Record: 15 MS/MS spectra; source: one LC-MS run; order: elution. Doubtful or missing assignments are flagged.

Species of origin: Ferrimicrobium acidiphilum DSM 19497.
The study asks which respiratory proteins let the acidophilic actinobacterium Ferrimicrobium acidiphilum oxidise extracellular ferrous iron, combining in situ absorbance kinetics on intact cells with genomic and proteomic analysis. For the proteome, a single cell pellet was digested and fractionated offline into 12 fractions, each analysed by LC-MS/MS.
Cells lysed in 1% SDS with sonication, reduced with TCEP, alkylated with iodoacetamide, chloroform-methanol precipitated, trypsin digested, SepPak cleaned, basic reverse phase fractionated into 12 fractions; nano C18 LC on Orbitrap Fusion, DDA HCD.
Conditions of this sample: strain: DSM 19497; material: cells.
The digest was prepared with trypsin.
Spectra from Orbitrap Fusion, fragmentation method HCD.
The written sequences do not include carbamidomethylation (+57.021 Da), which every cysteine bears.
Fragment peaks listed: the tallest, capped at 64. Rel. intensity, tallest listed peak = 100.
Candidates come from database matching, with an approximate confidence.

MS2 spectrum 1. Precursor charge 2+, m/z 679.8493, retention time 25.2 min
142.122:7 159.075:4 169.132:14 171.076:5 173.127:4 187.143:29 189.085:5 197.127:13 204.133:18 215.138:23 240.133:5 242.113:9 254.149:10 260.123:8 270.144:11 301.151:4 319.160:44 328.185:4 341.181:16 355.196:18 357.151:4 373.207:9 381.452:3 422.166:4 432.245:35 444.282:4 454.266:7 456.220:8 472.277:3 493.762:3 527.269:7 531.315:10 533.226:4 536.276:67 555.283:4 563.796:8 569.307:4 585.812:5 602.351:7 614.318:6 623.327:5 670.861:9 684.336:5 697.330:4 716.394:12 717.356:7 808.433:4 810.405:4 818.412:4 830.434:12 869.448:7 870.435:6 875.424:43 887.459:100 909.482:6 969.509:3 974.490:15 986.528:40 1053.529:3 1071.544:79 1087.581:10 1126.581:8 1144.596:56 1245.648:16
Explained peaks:
717.356 y6
818.412 y7
875.424 y8
974.490 y9
1071.544 y10
536.276 y10^2+
585.812 y11^2+
189.085 b2
1053.529 y10-H2O
527.269 y10-H2O^2+
171.076 b2-H2O
270.144 b3-H2O
254.149 PVG internal
355.196 PVGT internal
Rank 1: STVPVGTNQ(deam)AIDR - 55%; or STVPVGTN(deam)QAIDR - 40%
These differ only in where the modification sits.

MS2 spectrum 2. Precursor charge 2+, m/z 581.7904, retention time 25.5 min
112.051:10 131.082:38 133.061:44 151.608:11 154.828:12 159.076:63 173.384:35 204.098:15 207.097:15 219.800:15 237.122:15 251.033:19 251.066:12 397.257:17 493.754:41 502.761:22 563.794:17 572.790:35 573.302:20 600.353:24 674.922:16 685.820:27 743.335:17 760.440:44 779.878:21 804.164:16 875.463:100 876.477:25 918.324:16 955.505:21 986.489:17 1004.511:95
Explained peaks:
397.257 y3
760.440 y6
875.463 y7
1004.511 y8
502.761 y8^2+
159.076 b2
986.489 y8-H2O
493.754 y8-H2O^2+
131.082 a2
572.790 parent-H2O^2+
Rank 1: SAEDSYLHLK - 75%; or none of these - 25%

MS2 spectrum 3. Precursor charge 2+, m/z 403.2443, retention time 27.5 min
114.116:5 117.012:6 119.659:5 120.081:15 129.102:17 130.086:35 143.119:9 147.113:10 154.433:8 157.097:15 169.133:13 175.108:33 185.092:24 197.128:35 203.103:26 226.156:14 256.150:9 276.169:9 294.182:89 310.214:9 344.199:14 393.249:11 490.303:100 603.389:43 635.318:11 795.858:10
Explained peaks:
147.113 y1
294.182 y2
393.249 y3
490.303 y4
603.389 y5
203.103 b2
129.102 y1-H2O
130.086 y1-NH3
276.169 y2-H2O
185.092 b2-H2O
175.108 a2
169.133 PV-CO internal
197.128 PV internal
310.214 IPV internal
344.199 PVF internal
120.081 imm F
Rank 1: TTIPVFK - 99%
PTMs: none; Molecular formula: C39H64N8O10

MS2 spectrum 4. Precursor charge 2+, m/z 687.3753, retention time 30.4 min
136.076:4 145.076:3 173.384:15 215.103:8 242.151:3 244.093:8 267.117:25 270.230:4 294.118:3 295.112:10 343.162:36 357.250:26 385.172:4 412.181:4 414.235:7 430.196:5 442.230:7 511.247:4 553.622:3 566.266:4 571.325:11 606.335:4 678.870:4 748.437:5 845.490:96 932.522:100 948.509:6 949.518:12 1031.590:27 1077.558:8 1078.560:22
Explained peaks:
748.437 y6
845.490 y7
932.522 y8
1031.590 y9
215.103 b2
343.162 b3
442.230 b4
571.325 y10-H2O^2+
511.247 b5-H2O
414.235 a4
244.093 DQ internal
430.196 DQVS internal
136.076 imm Y
Rank 1: VDQVSPSPLLYR - 90%
PTMs: none; Molecular formula: C62H100N16O19

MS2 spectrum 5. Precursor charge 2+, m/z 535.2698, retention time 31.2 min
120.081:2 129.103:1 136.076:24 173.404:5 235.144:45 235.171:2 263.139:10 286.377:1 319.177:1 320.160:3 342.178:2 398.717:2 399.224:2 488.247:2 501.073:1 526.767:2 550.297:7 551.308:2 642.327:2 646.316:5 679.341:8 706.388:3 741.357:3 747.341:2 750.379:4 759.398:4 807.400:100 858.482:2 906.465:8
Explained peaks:
550.297 y4
679.341 y5
750.379 y6
807.400 y7
906.465 y8
263.139 b2
320.160 b3
235.144 a2
120.081 imm F
136.076 imm Y
Rank 1: YVGAELRDF - 99%
PTMs: none; Molecular formula: C49H72N12O15

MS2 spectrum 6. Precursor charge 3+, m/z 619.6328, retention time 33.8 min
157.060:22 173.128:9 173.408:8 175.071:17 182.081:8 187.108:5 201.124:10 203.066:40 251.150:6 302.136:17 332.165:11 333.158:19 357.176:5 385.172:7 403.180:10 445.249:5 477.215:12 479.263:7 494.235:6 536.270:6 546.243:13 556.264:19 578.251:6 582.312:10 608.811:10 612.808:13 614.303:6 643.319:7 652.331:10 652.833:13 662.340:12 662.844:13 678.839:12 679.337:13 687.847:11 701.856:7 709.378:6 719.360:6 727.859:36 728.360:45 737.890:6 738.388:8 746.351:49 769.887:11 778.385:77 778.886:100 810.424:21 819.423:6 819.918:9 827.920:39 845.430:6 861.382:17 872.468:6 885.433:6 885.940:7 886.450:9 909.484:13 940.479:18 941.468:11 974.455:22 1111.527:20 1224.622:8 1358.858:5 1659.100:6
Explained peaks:
182.081 y1
477.215 y4
578.251 y5
746.351 y7
861.382 y8
974.455 y9
556.264 y10^2+
1224.622 y11
612.808 y11^2+
662.340 y12^2+
727.859 y13^2+
778.385 y14^2+
827.920 y15^2+
885.433 y16^2+
203.066 b2
302.136 b3
403.180 b4
1111.527 b10
385.172 b4-H2O
728.360 b7-H2O
175.071 a2
173.128 VT-CO internal
201.124 VT internal
251.150 LH internal
332.165 VTM internal
445.249 TMVL internal
479.263 LHLD internal
494.235 PATHS internal
662.844 y12^2+ 13C
778.886 y14^2+ 13C
885.940 y16^2+ 13C
Rank 1: SDVTMVLHLDPATHSAY - 99%
PTMs: none; Molecular formula: C81H125N21O27S

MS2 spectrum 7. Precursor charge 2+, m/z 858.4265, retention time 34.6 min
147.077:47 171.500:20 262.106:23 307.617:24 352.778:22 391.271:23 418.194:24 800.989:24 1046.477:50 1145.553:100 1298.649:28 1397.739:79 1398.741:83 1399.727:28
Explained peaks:
147.077 y1
262.106 y2
418.194 y4
1046.477 y9
1145.553 y10
1298.649 b12
1397.739 b13
1398.741 b13 13C
Rank 1: GAVTEIVEDRDLVGDQ - 90%
PTMs: none; Molecular formula: C71H118N20O29

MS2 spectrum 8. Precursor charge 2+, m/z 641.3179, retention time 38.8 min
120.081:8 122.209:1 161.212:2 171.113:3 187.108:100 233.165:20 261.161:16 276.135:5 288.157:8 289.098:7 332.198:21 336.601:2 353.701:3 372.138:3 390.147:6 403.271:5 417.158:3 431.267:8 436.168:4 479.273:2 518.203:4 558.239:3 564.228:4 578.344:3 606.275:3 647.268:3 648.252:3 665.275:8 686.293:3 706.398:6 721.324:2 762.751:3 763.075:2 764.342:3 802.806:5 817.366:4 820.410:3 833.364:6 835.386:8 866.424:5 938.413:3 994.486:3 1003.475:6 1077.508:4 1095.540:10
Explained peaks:
187.108 y2
288.157 y3
261.161 b2
332.198 b3
431.267 b4
578.344 b5
706.398 b6
866.424 b7
994.486 b8
1095.540 b9
558.239 y5-H2O
686.293 y6-H2O
833.364 y7-H2O
1003.475 y9-H2O
1077.508 b9-H2O
233.165 a2
403.271 a4
171.113 AV internal
276.135 FQ internal
289.098 QC internal
372.138 CQT-H2O internal
390.147 CQT internal
417.158 QCQ internal
436.168 FQC internal
518.203 QCQT internal
564.228 FQCQ internal
120.081 imm F
Rank 1: FIAVFQCQTPA - 99%
PTMs: only the fixed ones; Molecular formula: C59H88N14O16S

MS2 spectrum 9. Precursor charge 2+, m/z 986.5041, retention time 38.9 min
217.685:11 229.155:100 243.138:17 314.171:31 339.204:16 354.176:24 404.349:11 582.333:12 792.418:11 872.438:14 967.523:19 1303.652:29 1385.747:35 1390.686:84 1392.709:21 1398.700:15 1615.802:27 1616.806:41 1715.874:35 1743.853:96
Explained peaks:
229.155 y2
582.333 y5
1398.700 y12
243.138 b2
314.171 b3
1303.652 b11
1390.686 b12
1615.802 b14
1743.853 b15
872.438 b15^2+
339.204 y3-H2O
1715.874 a15
354.176 PQQ internal
1616.806 b14 13C
Rank 1: LEALFSELRDESPQQPL - 90%
PTMs: none; Molecular formula: C87H138N22O30

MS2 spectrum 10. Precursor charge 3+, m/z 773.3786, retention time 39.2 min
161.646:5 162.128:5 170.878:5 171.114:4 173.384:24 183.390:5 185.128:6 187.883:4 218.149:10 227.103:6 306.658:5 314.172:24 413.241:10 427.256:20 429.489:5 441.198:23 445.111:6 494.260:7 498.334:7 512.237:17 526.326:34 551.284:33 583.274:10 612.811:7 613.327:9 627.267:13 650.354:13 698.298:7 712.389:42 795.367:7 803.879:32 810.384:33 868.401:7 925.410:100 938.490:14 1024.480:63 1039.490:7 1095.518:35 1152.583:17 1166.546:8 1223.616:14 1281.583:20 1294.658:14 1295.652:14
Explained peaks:
218.149 y2
494.260 y4
551.284 y5
650.354 y6
810.384 y7
925.410 y8
1024.480 y9
1095.518 y10
1166.546 y11
1281.583 y12
803.879 y15^2+
868.401 y16^2+
185.128 b2
314.172 b3
427.256 b4
526.326 b5
712.389 b7
938.490 b9
1152.583 b11
1223.616 b12
1294.658 b13
795.367 y15-NH3^2+
498.334 a5
171.114 AV internal
227.103 EP internal
413.241 AELV internal
441.198 PEVD internal
512.237 PEVDA internal
583.274 PEVDAA internal
1295.652 b13 13C
Rank 1: IAELVGEPEVDAAVDCVGFEAK - 99%
PTMs: only the fixed ones; Molecular formula: C101H160N24O36S

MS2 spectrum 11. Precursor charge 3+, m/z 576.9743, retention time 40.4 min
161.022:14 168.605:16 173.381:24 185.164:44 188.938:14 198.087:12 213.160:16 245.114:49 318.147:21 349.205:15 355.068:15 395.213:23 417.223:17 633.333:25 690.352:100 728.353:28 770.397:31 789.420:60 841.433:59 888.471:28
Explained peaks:
245.114 y2
633.333 y5
690.352 y6
789.420 y7
395.213 y7^2+
213.160 b2
770.397 b7
841.433 b8
185.164 a2
318.147 GM(ox)L internal
Rank 1: VIEDIEAAVVGM(ox)LKPE - 90%
PTMs: oxidation on M12; Molecular formula: C76H129N17O26S

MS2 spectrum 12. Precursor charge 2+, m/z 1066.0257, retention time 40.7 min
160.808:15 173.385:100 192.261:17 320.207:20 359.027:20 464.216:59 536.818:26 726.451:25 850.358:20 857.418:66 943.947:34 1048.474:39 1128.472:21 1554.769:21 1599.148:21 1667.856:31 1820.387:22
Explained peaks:
464.216 y4
850.358 y10
1048.474 y12
726.451 b7
1667.856 b19
Rank 1: IIPGFVVQGGDPTGSGAGGPGYQ - 60%; or none of these - 40%

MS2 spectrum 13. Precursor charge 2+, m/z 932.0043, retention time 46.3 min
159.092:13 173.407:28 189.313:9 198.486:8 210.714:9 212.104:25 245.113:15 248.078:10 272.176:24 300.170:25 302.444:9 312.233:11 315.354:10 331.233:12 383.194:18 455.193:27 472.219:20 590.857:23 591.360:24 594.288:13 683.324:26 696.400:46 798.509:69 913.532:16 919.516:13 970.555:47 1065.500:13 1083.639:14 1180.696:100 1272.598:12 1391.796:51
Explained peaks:
331.233 y3
798.509 y8
913.532 y9
970.555 y10
1083.639 y11
1180.696 y12
590.857 y12^2+
1391.796 y14
696.400 y14^2+
300.170 b2
472.219 b4
683.324 b6
1065.500 b10
272.176 a2
212.104 PN internal
383.194 LGDP internal
594.288 PNPLGD internal
159.092 imm W
591.360 y12^2+ 13C
Rank 1: WLGDPNPLGDPSAIVALK - 90%
PTMs: none; Molecular formula: C86H135N21O25

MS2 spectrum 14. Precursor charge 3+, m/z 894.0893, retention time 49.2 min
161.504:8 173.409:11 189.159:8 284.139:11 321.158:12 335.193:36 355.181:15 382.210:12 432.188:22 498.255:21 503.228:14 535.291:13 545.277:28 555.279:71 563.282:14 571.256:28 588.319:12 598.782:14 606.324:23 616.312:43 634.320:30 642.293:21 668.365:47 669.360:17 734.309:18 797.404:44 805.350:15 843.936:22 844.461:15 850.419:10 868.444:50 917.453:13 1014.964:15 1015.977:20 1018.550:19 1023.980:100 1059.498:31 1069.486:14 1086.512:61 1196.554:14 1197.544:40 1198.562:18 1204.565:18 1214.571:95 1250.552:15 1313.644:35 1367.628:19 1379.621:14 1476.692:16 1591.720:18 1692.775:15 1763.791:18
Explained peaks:
335.193 y3
498.255 y4
555.279 y5
668.365 y6
797.404 y7
868.444 y8
1086.512 y9
1214.571 y10
1313.644 y11
1476.692 y12
1591.720 y13
1692.775 y14
1023.980 y17^2+
1059.498 y18^2+
563.282 b6
634.320 b7
917.453 b9
1204.565 b12
1367.628 b13
1069.486 y9-NH3
1196.554 y10-H2O
1197.544 y10-NH3
598.782 y10-H2O^2+
1014.964 y17-H2O^2+
432.188 b5-H2O
545.277 b6-H2O
616.312 b7-H2O
535.291 a6
606.324 a7
284.139 PW internal
571.256 PWATD internal
Rank 1: AGGYTIAPWATDYVQW(diox)AELGYTSK - 90%
PTMs: dioxidation on W16; Molecular formula: C124H174N28O39

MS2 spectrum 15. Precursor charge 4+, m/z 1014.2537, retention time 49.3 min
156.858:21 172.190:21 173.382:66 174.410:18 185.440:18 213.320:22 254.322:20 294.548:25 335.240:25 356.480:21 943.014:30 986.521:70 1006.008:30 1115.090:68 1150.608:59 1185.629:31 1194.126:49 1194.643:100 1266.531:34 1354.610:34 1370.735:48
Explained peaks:
1370.735 y12
943.014 y18^2+
986.521 y19^2+
1115.090 y22^2+
1150.608 y23^2+
1194.126 y24^2+
1266.531 b12
Rank 1: Q(deam)YSNSVSN(deam)GDVISQSVSAGTVSAVGTSVTLVESLGPHYVR - 20%; or QYSN(deam)SVSN(deam)GDVISQSVSAGTVSAVGTSVTLVESLGPHYVR - 15%; or QYSNSVSN(deam)GDVISQ(deam)SVSAGTVSAVGTSVTLVESLGPHYVR - 10%; or none of these - 55%
These differ only in where the modification sits.